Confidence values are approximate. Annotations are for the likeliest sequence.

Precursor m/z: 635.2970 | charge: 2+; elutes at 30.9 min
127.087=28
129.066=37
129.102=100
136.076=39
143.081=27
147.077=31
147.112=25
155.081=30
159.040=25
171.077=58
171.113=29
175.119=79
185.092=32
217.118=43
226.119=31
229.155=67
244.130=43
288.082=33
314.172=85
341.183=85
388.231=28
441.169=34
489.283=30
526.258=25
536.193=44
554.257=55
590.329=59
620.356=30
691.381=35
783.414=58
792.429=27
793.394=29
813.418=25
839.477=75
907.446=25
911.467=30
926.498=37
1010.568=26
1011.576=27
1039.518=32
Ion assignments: 136.076: immonium Y, 159.040: b1+, 175.119: y1+, 288.082: b2+, 620.356: y5+, 783.414: y6+, 911.467: y7+
Top hit: (carb)-DEAQYGYPKR
Confidence: likely

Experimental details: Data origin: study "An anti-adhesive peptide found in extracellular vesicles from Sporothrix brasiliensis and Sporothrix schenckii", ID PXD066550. The sample comes from Sporothrix sp. The proteins underwent trypsin digestion. Fragmentation by HCD; spectra measured on Orbitrap Exploris 480.